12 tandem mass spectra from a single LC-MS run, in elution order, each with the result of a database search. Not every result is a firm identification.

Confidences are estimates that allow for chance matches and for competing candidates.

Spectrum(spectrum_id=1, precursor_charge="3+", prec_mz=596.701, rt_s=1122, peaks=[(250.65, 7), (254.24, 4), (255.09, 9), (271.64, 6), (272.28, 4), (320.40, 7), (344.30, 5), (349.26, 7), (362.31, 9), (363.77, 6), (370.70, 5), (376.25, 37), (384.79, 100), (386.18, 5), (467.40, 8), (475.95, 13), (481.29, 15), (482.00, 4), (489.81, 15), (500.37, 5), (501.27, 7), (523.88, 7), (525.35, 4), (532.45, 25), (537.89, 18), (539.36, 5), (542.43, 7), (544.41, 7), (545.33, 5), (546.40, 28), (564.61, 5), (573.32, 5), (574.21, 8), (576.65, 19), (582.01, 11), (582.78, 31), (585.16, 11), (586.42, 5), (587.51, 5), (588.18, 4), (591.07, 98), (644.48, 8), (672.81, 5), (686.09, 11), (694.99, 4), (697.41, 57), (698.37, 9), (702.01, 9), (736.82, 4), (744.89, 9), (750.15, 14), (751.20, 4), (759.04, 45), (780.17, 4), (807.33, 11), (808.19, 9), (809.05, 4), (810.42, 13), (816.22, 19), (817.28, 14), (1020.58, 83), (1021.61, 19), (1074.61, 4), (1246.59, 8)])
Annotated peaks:
* 255.09 = y2-NH3
* 271.64 = b2++
* 272.28 = y2
* 320.40 = b3++
* 349.26 = y6++
* 384.79 = b4++
* 386.18 = b1
* 481.29 = b6-NH3++ or b6-H2O++
* 489.81 = b6++
* 501.27 = y4
* 525.35 = b2-NH3
* 542.43 = b2
* 546.40 = b7++
* 591.07 = prec-H2O+++
* 644.48 = b9++
* 686.09 = b10-H2O++
* 694.99 = b10++
* 697.41 = y6
* 698.37 = y6 M+1
* 702.01 = y12++
* 750.15 = b11-H2O++
* 759.04 = b11++
* 807.33 = b12++
* 810.42 = y7
* 1020.58 = y9
* 1021.61 = y9 M+1
* 1074.61 = b7-NH3
* 1246.59 = y11
Putative peptide: (tmt)-RRPEPIIPVTQPR [confident]
Mods: a TMT 6/10/11-plex tag on the N-terminus; Order taken from the database: P5-I6, P8-V9

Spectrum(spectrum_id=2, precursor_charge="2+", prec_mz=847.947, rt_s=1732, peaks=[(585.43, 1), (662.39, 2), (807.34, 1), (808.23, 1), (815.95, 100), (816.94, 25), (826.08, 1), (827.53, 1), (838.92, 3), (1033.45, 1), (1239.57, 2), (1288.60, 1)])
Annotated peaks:
* 585.43 = b3
* 662.39 = y6
* 838.92 = prec-H2O++
* 1033.45 = b7
Putative peptide: (tmt)-LQNAM(ox)TESGVMLR [possible]

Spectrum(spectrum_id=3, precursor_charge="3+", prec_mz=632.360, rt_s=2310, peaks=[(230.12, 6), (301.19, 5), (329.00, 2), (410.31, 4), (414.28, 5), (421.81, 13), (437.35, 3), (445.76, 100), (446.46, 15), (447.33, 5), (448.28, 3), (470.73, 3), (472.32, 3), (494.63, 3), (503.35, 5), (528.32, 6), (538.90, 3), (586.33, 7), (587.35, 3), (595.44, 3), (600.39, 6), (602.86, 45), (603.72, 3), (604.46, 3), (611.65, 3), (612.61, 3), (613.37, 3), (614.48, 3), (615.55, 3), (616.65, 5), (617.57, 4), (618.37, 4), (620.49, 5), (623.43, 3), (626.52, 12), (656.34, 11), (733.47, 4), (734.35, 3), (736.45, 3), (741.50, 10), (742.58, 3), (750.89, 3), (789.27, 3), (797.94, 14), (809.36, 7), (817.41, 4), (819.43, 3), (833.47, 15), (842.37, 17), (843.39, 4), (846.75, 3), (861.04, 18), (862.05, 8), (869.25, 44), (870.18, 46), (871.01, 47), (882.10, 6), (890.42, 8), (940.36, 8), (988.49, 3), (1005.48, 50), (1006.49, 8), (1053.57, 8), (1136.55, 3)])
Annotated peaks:
* 301.19 = b1
* 414.28 = b2
* 445.76 = b6++
* 528.32 = b3
* 538.90 = y7++
* 620.49 = y8++
* 626.52 = prec-H2O+++
* 656.34 = b4
* 741.50 = y10++
* 797.94 = y11++
* 819.43 = b5
* 861.04 = b11++
* 890.42 = b6 or y5
* 1005.48 = y6 or b7
* 1136.55 = b8
Putative peptide: (tmt)-AINQYADMLNK(tmt)R [confident]
Mods: a TMT 6/10/11-plex tag on the N-terminus and a TMT 6/10/11-plex tag on K11; Order taken from the database: D7-M8, L9-K11

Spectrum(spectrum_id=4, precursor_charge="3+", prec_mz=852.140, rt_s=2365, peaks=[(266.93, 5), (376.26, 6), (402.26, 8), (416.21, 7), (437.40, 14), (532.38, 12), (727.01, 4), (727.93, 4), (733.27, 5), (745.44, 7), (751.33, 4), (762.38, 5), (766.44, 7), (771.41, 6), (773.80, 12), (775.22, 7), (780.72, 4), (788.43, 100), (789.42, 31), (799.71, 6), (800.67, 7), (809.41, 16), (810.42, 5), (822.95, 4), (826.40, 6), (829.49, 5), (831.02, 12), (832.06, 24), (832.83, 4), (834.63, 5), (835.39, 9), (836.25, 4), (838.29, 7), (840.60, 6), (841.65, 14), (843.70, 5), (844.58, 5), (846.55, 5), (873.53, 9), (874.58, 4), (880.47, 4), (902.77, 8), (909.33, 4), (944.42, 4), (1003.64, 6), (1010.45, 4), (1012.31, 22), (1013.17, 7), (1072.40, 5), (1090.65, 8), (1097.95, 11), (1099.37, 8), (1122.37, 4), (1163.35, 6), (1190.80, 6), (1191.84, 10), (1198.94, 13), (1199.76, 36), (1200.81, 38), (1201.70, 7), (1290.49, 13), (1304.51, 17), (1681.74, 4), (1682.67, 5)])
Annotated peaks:
* 266.93 = y2++
* 376.26 = y1
* 437.40 = y5++
* 532.38 = y2
* 733.27 = b5-H2O
* 751.33 = b5
* 773.80 = y9++
* 838.29 = y10++
* 841.65 = b11++
* 873.53 = y5
* 874.58 = y5 M+1
* 880.47 = b6
* 902.77 = y11++
* 1010.45 = y13++
* 1012.31 = b14++
* 1097.95 = y15++
* 1681.74 = b11
* 1682.67 = b11 M+1
Putative peptide: (tmt)-MSSSEEESK(tmt)IDLLDRK(tmt) [confident]
Mods: a TMT 6/10/11-plex tag on the N-terminus, a TMT 6/10/11-plex tag on K9 and a TMT 6/10/11-plex tag on K16; Order taken from the database: S4-E5, S8-D11, L12-D14

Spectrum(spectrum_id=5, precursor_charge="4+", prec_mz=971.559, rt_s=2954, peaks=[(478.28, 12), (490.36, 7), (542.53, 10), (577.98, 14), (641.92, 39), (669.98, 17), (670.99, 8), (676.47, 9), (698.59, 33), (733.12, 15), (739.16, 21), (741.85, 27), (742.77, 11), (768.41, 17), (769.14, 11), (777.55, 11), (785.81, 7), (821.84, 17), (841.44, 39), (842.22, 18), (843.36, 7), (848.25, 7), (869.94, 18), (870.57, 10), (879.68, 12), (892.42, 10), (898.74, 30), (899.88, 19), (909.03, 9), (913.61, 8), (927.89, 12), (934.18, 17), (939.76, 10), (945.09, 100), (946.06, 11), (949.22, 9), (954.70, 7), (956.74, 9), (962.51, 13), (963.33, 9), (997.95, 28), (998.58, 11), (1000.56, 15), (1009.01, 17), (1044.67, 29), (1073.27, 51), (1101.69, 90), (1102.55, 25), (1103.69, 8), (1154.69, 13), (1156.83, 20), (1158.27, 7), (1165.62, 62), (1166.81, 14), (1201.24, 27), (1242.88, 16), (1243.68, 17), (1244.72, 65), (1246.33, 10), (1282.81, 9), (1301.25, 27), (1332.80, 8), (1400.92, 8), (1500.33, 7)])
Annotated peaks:
* 478.28 = b5++
* 542.53 = b6++
* 577.98 = b7++
* 641.92 = b8++
* 698.59 = b9++
* 739.16 = y14++
* 777.55 = b11++ or y23+++
* 785.81 = a3
* 841.44 = b12++
* 869.94 = b13++
* 898.74 = b14++
* 934.18 = b15++ or y28+++
* 945.09 = y18++
* 1009.01 = y19++
* 1044.67 = y20++
* 1073.27 = y21++
* 1101.69 = y22++
* 1154.69 = b7
* 1165.62 = y23++
* 1201.24 = y24++
* 1244.72 = y25++
* 1282.81 = b8
* 1301.25 = y26++
* 1400.92 = y28++
* 1500.33 = y30++
Putative peptide: (tmt)-K(tmt)ILAAQAQLSAQGGAQPSVEAPAPPRPTATQLTR [probable]
Mods: a TMT 6/10/11-plex tag on the N-terminus and a TMT 6/10/11-plex tag on K1; Order taken from the database: K1-A4, P17-E20, A21-R34

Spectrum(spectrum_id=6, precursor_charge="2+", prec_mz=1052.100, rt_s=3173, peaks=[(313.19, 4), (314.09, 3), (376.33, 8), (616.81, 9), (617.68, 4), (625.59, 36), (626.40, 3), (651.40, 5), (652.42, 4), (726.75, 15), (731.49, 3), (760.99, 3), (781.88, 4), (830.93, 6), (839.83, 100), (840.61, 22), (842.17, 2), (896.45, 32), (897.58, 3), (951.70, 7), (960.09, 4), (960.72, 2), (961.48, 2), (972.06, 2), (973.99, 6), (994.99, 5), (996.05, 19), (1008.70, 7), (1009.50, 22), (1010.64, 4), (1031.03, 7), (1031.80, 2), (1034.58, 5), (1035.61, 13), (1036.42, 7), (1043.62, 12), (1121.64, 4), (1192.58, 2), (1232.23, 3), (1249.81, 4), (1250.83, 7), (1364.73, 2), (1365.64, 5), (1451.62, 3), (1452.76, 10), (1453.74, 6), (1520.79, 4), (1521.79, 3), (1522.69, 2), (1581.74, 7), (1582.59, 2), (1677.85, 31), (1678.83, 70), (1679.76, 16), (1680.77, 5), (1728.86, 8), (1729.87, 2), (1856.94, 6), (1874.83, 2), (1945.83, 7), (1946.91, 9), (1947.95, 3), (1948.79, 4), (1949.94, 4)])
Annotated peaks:
* 313.19 = b3
* 376.33 = y1
* 651.40 = y3
* 726.75 = y8++
* 839.83 = y10++
* 896.45 = y11++
* 960.09 = y12++
* 996.05 = y13++
* 1008.70 = y4
* 1121.64 = y5
* 1249.81 = y6
* 1364.73 = y7
* 1452.76 = b11
* 1453.74 = b11 M+1
* 1677.85 = y10
Putative peptide: (ac)-AAQIPESDQIK(tmt)QFK(tmt) [confident]
Mods: acetylation on the N-terminus, a TMT 6/10/11-plex tag on K11 and a TMT 6/10/11-plex tag on K14; Order taken from the database: P5-E6, Q12-F13

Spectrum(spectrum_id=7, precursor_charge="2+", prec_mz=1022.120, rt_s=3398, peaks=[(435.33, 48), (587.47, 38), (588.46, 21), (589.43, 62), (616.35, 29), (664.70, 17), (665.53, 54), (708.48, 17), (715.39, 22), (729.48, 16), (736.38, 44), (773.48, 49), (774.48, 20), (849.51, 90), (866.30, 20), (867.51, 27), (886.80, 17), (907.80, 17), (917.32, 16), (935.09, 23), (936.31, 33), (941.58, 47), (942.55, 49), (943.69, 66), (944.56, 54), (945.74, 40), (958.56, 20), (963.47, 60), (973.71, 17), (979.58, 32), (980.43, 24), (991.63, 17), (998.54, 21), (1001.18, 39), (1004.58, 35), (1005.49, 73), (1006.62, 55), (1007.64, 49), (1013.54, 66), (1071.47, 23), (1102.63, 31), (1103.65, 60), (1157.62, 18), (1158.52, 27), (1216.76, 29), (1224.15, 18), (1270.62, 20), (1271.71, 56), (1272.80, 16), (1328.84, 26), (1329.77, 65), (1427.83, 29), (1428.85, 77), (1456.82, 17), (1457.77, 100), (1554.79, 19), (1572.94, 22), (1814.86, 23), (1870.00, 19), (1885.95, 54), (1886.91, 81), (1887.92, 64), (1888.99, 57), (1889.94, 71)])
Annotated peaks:
* 587.47 = b1
* 616.35 = y6
* 715.39 = y7
* 773.48 = b3
* 774.48 = b3 M+1
* 886.80 = b4
* 935.09 = b14++
* 941.58 = y9
* 973.71 = b5
* 1013.54 = prec-H2O++
* 1102.63 = b6
* 1157.62 = y11
* 1270.62 = y12
* 1328.84 = b8
* 1427.83 = b9
* 1456.82 = y14
* 1554.79 = b11-NH3
Putative peptide: (tmt)-K(tmt)GEISELLVGSPSIR [probable]
Mods: a TMT 6/10/11-plex tag on the N-terminus and a TMT 6/10/11-plex tag on K1; Order taken from the database: G2-E3, G10-I14

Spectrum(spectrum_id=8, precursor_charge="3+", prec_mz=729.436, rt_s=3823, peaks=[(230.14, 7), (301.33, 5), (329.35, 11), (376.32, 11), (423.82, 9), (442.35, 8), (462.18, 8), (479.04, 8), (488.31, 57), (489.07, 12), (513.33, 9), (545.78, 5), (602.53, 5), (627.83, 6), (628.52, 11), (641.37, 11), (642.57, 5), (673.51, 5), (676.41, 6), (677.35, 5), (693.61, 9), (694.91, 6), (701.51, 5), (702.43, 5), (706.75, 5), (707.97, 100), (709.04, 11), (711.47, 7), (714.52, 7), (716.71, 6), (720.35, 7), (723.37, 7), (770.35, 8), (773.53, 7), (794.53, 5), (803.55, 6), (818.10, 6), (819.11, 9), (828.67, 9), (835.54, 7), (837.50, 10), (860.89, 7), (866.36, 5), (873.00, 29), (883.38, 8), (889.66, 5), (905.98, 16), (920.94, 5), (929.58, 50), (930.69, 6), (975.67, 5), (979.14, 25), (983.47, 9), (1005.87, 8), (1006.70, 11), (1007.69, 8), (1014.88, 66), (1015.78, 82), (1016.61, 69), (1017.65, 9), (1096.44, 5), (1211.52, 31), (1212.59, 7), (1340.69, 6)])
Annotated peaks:
* 329.35 = b1
* 376.32 = y1
* 423.82 = y3++
* 442.35 = b2
* 488.31 = y4++
* 513.33 = b3
* 545.78 = y5++
* 602.53 = y6++
* 641.37 = b4
* 642.57 = b4 M+1
* 773.53 = y8++
* 828.67 = y9-H2O++ or y3-H2O
* 837.50 = y9++
* 873.00 = y10++
* 905.98 = b11++
* 929.58 = y11++
* 975.67 = y4
* 983.47 = b6
* 1096.44 = b7
* 1211.52 = b8
* 1212.59 = b8 M+1
* 1340.69 = b9
Putative peptide: (tmt)-VLAQC(nem)NIDELK(tmt)K(tmt) [confident]
Mods: a TMT 6/10/11-plex tag on the N-terminus, N-ethylmaleimide on C5, a TMT 6/10/11-plex tag on K11 and a TMT 6/10/11-plex tag on K12; Order taken from the database: C5-N6, L10-K11

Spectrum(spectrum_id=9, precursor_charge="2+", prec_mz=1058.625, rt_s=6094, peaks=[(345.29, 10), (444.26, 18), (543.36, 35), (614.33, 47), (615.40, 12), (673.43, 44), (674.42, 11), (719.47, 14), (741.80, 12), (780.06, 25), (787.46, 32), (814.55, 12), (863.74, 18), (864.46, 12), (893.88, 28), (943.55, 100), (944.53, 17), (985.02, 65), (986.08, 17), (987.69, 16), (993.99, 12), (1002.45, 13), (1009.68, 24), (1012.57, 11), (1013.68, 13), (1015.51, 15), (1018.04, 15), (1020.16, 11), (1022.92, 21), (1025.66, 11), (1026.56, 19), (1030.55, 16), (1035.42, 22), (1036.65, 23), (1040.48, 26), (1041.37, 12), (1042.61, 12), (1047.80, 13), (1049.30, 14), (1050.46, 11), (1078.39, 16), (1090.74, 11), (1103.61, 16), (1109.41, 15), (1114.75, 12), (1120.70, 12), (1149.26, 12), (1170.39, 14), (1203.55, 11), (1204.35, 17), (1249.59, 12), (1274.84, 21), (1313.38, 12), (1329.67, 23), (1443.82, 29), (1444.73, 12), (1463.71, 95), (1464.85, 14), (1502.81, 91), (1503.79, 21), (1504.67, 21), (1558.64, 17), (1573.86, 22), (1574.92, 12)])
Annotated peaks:
* 345.29 = b1
* 444.26 = b2
* 543.36 = b3
* 614.33 = b4
* 615.40 = b4 M+1
* 673.43 = y4
* 674.42 = y4 M+1
* 787.46 = y5
* 1002.45 = b7
* 1013.68 = y7
* 1103.61 = b8
* 1114.75 = y8
* 1329.67 = b10
* 1443.82 = b11
* 1444.73 = b11 M+1
* 1502.81 = y11
* 1503.79 = y11 M+1
* 1573.86 = y12
* 1574.92 = y12 M+1
Putative peptide: (tmt)-DVVAPYQTLLNPLSK(tmt) [confident]
Mods: a TMT 6/10/11-plex tag on the N-terminus and a TMT 6/10/11-plex tag on K15; Order taken from the database: P5-Q7, P12-K15

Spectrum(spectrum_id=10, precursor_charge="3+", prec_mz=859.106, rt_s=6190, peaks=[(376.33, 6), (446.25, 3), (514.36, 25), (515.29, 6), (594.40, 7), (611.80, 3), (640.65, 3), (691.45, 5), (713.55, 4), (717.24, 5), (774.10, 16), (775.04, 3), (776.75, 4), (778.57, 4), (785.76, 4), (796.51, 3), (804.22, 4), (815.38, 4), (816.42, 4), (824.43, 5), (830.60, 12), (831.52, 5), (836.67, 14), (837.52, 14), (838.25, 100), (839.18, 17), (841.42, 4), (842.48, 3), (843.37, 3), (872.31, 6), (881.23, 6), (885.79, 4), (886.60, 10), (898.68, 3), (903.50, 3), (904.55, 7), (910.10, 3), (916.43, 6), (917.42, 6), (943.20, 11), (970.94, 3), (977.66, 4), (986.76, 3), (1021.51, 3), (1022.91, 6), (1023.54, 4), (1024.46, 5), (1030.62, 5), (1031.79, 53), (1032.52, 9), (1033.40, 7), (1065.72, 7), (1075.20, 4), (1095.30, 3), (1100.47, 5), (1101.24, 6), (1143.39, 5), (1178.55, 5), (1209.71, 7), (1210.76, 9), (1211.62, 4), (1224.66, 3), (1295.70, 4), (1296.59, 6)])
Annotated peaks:
* 514.36 = y5
* 774.10 = b12++
* 796.51 = b5
* 815.38 = y7
* 830.60 = b13++
* 916.43 = y8
* 1024.46 = b7
* 1031.79 = b16++
* 1224.66 = b9
* 1295.70 = b10
Putative peptide: (tmt)-SGQFFLDSIAHNITWDPAGNR [confident]
Mods: a TMT 6/10/11-plex tag on the N-terminus; Order taken from the database: S1-F5, L6-D7, S8-I9, H11-N12, W15-D16, P17-R21

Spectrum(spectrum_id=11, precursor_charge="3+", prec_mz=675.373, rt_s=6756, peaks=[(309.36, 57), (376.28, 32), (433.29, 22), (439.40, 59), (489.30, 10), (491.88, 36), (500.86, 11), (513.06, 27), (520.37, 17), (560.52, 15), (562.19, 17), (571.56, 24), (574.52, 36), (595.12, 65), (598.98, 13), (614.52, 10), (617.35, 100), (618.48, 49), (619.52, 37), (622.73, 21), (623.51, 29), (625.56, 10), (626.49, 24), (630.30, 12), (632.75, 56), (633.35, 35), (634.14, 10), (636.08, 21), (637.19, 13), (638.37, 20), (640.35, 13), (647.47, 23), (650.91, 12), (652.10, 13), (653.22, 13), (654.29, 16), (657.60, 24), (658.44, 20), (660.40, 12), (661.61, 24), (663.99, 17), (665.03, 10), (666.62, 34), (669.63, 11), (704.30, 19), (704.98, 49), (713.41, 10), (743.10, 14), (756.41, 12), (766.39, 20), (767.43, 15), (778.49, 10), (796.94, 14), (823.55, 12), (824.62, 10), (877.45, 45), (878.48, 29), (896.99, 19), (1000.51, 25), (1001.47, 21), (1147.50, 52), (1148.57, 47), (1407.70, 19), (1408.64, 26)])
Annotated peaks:
* 309.36 = y4++
* 376.28 = y1
* 433.29 = y2
* 439.40 = y6++
* 491.88 = b6-H2O++
* 500.86 = b6++
* 513.06 = y7++
* 520.37 = y3
* 574.52 = b7++
* 617.35 = y4
* 618.48 = y4 M+1
* 622.73 = b8++
* 630.30 = y9++
* 653.22 = b3
* 669.63 = prec-H2O+++
* 704.30 = b9++
* 743.10 = y11++
* 766.39 = b4
* 877.45 = y6
* 878.48 = y6 M+1
* 1000.51 = b6
* 1147.50 = b7
* 1148.57 = b7 M+1
* 1407.70 = b9
Putative peptide: (tmt)-FYLLSM(ox)FPYPSGK(tmt) [confident]
Mods: a TMT 6/10/11-plex tag on the N-terminus, oxidation on M6 and a TMT 6/10/11-plex tag on K13; Order taken from the database: F1-Y2, S5-M6

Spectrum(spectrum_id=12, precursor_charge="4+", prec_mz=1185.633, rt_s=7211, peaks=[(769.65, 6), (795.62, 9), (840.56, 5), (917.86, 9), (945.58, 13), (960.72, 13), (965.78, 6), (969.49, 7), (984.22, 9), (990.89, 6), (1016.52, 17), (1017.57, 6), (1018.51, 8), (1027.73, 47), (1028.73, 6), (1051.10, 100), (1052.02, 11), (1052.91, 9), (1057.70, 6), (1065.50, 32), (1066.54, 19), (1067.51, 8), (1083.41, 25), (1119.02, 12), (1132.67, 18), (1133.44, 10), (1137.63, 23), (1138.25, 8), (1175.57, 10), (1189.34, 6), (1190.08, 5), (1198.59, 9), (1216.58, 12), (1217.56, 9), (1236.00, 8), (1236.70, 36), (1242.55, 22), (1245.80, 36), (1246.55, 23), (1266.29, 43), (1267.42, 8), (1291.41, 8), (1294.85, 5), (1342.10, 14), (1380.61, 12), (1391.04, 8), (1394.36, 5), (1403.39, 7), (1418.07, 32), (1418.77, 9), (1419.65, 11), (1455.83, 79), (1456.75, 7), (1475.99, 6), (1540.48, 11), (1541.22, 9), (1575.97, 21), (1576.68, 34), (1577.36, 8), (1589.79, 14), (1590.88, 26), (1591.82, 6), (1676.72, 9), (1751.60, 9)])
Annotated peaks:
* 795.62 = y11++
* 917.86 = b10++ or b19+++
* 945.58 = y5
* 1016.52 = y6
* 1017.57 = y6 M+1
* 1051.10 = b23+++
* 1083.41 = b24+++
* 1137.63 = b25+++
* 1175.57 = b26+++
* 1216.58 = y8
* 1418.07 = b32+++
* 1455.83 = b33+++
* 1475.99 = b21++
* 1540.48 = b22++
* 1575.97 = b23++
* 1589.79 = y11
Putative peptide: (tmt)-TSDSK(tmt)EEIK(tmt)EPESFNAAAQEAEAPYISIAC(nem)DLIK(tmt) [probable]
Mods: a TMT 6/10/11-plex tag on the N-terminus, a TMT 6/10/11-plex tag on K5, a TMT 6/10/11-plex tag on K9, N-ethylmaleimide on C30 and a TMT 6/10/11-plex tag on K34; Order taken from the database: T1-A21, S27-I28, C30-L32

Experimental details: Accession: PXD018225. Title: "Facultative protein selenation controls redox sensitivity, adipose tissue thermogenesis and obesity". Origin (species): Mus musculus. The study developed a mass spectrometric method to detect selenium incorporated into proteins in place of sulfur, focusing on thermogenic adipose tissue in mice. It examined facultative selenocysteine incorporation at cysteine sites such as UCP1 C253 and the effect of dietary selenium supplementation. Peptides were produced with trypsin as the protease. Recorded with CID fragmentation (instrument: LTQ Orbitrap Velos). Fragment m/z values are accurate only to about 0.5.